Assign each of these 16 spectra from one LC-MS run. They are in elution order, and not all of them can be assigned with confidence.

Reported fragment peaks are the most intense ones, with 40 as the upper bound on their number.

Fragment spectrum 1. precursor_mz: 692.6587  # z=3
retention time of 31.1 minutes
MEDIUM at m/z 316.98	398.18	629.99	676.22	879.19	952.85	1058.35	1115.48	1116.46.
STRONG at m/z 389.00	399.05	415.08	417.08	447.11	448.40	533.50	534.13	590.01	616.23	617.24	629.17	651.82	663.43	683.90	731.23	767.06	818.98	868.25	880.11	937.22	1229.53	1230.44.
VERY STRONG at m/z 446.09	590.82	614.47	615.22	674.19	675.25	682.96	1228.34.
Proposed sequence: no peptide assigned

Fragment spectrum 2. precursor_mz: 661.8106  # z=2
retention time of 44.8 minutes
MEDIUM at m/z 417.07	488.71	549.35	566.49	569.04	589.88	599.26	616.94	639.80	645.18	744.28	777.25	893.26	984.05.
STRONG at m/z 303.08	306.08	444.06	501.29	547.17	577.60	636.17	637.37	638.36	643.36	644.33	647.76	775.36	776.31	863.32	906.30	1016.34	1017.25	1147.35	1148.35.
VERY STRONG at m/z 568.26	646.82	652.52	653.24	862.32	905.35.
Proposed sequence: ADMVETQQLMR with an M+1 precursor
Estimated probability: 0.85
Calculated monoisotopic mass: 1320.6166 Da
Annotated peaks:
306.08 → y2
417.07 → b4
547.17 → y4
568.26 → y9²⁺
652.52 → prec-H2O²⁺
653.24 → prec-NH3²⁺
775.36 → b7
776.31 → y6
777.25 → y6 iso1
905.35 → y7
906.30 → y7 iso1
1016.34 → b9
1017.25 → b9 iso1
1147.35 → b10

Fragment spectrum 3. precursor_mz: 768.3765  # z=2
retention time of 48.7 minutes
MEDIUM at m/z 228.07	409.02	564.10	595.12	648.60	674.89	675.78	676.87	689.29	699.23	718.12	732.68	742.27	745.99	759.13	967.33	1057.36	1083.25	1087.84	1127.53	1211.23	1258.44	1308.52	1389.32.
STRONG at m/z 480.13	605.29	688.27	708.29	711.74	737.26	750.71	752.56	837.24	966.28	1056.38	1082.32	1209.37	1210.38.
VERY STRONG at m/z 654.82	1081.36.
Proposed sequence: LNVKN(+0.98)EELDAMMK
Estimated probability: 0.95
Calculated monoisotopic mass: 1534.7371 Da | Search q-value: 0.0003
Annotated peaks:
228.07 → b2
409.02 → y3
480.13 → y4
595.12 → y5
605.29 → y10²⁺
654.82 → y11²⁺
699.23 → b6
708.29 → y6
711.74 → y12²⁺
759.13 → prec-H2O²⁺
837.24 → y7
966.28 → y8
967.33 → y8 iso1
1056.38 → b9
1057.36 → b9 iso1
1081.36 → y9
1082.32 → y9 iso1
1127.53 → b10
1209.37 → y10
1210.38 → y10 iso1
1258.44 → b11
1308.52 → y11

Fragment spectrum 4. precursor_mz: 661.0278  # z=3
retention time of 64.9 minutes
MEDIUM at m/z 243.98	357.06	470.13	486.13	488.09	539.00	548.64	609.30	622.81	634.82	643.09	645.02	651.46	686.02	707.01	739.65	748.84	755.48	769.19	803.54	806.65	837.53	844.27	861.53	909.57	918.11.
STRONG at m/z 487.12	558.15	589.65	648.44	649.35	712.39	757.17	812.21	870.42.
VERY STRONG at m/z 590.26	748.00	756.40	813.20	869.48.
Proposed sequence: DQLIVNLLKEEQAPQN(+0.98)K
Estimated probability: 0.70
Other candidates: DQLIVNLLKEEQAPQ(+0.98)NK, 0.30
Annotated peaks, assuming the first:
357.06 → b3
470.13 → b4
487.12 → y4
488.09 → y4 iso1
558.15 → y5
622.81 → y16³⁺
648.44 → b11²⁺
707.01 → y12²⁺
712.39 → b12²⁺
748.00 → b13²⁺
756.40 → y13²⁺
813.20 → y14²⁺
869.48 → y15²⁺
909.57 → b8 or b16-NH3²⁺
918.11 → b16²⁺

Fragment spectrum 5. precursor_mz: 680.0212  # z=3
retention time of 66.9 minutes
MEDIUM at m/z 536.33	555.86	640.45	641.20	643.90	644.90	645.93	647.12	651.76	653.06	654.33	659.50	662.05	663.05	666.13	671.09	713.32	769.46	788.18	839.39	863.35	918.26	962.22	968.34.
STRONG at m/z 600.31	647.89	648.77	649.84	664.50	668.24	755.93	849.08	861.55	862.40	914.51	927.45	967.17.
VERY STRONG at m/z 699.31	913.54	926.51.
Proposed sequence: LVEWIVVQCGPDVGRPDR
Estimated probability: 0.99
Calculated monoisotopic mass: 2037.0466 Da | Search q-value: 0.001
Annotated peaks:
600.31 → y5 or y11²⁺
641.20 → b5
649.84 → y12²⁺
699.31 → y6
755.93 → y14²⁺
839.39 → b7
849.08 → y15²⁺
913.54 → y16²⁺

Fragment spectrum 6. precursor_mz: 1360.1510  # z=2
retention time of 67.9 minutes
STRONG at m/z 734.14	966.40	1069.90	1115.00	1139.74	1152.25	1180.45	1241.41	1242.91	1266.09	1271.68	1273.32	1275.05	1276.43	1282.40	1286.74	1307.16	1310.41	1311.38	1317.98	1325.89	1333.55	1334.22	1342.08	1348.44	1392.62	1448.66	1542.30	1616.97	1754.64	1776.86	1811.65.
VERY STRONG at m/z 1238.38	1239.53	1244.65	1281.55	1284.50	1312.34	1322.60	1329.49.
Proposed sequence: MTPSGYTLDQCIQTGVDNPGHPFIK
Estimated probability: 0.85
Calculated monoisotopic mass: 2718.2782 Da | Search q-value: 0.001
Annotated peaks:
966.40 → b9
1152.25 → y21²⁺
1180.45 → y11 or b11-NH3
1281.55 → y12
1282.40 → y12 iso1
1310.41 → b12
1311.38 → b12 iso1
1392.62 → y13-NH3

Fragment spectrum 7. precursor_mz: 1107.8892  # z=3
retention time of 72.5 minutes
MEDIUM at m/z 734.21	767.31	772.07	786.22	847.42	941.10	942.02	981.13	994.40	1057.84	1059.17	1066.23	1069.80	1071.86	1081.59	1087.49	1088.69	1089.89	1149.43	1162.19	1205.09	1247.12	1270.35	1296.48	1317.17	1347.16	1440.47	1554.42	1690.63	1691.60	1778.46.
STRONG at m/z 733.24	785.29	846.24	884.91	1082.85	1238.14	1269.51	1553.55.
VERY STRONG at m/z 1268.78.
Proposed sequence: PGEATETVPATEQELPQPQAETAVLPMSSALK with an M+1 precursor
Estimated probability: 0.90
Calculated monoisotopic mass: 3319.6494 Da
Annotated peaks:
733.24 → y7
734.21 → y7 iso1
767.31 → b8-H2O
772.07 → y15²⁺
785.29 → b8
786.22 → b8 iso1
846.24 → y8
847.42 → y8 iso1
884.91 → y17²⁺
941.10 → y18²⁺
1069.80 → y20²⁺
1238.14 → b24²⁺
1268.78 → y24²⁺
1440.47 → b14
1553.55 → b15
1554.42 → b15 iso1

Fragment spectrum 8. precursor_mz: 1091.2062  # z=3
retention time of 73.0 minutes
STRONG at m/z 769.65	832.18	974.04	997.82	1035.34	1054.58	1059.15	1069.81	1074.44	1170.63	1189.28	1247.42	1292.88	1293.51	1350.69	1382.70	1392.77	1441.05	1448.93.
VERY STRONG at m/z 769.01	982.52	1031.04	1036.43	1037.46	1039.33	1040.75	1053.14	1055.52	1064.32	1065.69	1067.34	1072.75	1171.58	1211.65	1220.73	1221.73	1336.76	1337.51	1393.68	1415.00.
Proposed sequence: not identified

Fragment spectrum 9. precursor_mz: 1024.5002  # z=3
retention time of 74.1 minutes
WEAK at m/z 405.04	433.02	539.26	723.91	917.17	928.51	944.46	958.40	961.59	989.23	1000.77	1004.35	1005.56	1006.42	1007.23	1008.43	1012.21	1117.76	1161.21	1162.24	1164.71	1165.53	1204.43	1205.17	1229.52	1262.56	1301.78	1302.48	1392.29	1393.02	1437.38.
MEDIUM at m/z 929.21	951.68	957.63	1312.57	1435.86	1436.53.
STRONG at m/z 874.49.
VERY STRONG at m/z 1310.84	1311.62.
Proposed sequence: AESYPDSSTLVIDVAERDDSGVYNINLK with an M+1 precursor
Estimated probability: 0.90
Calculated monoisotopic mass: 3069.4779 Da
Annotated peaks:
874.49 → y24³⁺
957.63 → y26³⁺
1117.76 → y20²⁺
1161.21 → y21²⁺
1301.78 → y24-H2O²⁺
1310.84 → y24²⁺
1392.29 → y25²⁺
1435.86 → y26²⁺

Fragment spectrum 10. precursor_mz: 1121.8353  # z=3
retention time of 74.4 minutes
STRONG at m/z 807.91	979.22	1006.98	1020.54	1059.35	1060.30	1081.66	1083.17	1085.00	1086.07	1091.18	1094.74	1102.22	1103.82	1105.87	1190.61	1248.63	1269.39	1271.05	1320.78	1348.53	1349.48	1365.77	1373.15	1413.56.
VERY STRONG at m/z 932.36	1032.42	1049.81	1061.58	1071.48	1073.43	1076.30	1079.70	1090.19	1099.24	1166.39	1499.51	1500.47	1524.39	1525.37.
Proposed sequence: unknown

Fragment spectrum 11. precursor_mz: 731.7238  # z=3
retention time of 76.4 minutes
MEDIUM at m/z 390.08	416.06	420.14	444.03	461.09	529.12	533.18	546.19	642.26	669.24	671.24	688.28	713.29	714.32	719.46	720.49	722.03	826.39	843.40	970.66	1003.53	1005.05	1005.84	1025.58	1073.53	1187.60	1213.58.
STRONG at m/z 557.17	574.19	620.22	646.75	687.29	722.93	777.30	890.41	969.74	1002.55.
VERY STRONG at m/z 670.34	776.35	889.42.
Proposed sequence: no confident match

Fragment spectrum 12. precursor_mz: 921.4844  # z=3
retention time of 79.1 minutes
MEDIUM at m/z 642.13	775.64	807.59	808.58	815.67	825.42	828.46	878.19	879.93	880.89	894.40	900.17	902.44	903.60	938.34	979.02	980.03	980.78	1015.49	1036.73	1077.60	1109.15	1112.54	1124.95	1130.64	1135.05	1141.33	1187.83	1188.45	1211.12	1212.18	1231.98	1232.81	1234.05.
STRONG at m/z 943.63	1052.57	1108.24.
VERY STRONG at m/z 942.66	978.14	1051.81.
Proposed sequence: LGESC(+57.02)IFAPANVTSEKEIQAALTLAK with an M+1 precursor
Estimated probability: 0.85
Calculated monoisotopic mass: 2760.4368 Da
Annotated peaks:
815.67 → y8 or y23-H2O³⁺
894.40 → y17²⁺
942.66 → y18²⁺
978.14 → y19²⁺
1051.81 → y20²⁺
1108.24 → y21²⁺
1188.45 → y22²⁺
1231.98 → y23²⁺

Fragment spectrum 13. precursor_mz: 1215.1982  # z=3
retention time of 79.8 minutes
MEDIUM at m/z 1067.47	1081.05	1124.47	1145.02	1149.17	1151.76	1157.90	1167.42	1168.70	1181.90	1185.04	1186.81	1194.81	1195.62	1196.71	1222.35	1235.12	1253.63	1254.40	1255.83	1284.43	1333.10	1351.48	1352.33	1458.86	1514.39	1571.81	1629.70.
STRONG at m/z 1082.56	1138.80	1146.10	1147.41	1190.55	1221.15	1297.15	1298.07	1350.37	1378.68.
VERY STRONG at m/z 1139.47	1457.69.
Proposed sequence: DLGTDDLGTYSCDVTDTDGIASSYLIDEEEM(+15.99)KR
Estimated probability: 0.90
Calculated monoisotopic mass: 3642.5713 Da | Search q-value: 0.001
Annotated peaks:
1139.47 → y31³⁺
1145.02 → y20²⁺
1253.63 → y22²⁺
1297.15 → y23²⁺
1378.68 → y24²⁺
1457.69 → y26²⁺
1514.39 → y27²⁺
1571.81 → y28²⁺
1629.70 → y29²⁺

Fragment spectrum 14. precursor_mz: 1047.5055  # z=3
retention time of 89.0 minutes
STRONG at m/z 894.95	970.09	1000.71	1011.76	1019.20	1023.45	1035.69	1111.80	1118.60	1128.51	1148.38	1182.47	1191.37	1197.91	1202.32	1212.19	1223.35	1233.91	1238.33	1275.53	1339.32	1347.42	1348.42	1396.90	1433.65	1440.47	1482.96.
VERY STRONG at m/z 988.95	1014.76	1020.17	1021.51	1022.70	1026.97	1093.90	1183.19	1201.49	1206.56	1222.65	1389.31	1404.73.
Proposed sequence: YWVNTLSSSSLLTNADYTTGQVFDLSEK with an M+1 precursor
Estimated probability: 0.20
Other candidates: YWVNTLSSSSLLTN(+0.98)ADYTTGQVFDLSEK, 0.10; YWVN(+0.98)TLSSSSLLTNADYTTGQVFDLSEK, 0.05; YWVNTLSSSSLLTNADYTTGQ(+0.98)VFDLSEK, 0.05
Annotated peaks, assuming the first:
894.95 → y16²⁺
1022.70 → y9
1182.47 → y22²⁺
1201.49 → b22²⁺
1389.31 → b25²⁺

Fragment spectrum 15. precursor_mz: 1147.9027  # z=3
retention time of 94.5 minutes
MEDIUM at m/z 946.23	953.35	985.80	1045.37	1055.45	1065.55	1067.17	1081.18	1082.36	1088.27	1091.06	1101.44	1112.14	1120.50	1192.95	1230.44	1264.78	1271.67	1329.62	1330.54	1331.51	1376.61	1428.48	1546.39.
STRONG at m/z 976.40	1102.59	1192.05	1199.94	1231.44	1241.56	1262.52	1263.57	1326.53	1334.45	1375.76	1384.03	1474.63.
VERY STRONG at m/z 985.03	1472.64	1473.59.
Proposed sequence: SNDKELEEVNLNNIQDIPIPVLSDLC(+57.02)EAMK with an M+1 precursor
Estimated probability: 0.60
Annotated peaks:
953.35 → y8
985.03 → b17²⁺
1262.52 → y11
1263.57 → y11 iso1
1271.67 → b11
1375.76 → y12
1376.61 → y12 iso1
1472.64 → y13
1473.59 → y13 iso1

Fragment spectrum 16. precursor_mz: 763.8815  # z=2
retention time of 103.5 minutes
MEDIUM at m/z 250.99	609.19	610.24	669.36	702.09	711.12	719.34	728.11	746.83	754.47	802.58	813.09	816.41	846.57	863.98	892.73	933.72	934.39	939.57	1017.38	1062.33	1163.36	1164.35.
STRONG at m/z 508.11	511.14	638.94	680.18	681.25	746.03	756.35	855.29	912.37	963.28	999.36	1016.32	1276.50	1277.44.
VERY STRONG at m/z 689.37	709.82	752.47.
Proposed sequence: EASGPINFTVFLTM
Estimated probability: 0.90
Calculated monoisotopic mass: 1525.7487 Da | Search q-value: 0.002
Annotated peaks:
250.99 → y2
511.14 → y4
610.24 → y5
711.12 → y6
816.41 → b8
999.36 → b10-NH3
1016.32 → b10
1017.38 → b10 iso1
1163.36 → b11
1164.35 → b11 iso1
1276.50 → b12
1277.44 → b12 iso1

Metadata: Digestion: trypsin. The method of fragmentation was CID. Fragment m/z values are accurate only to about 0.5.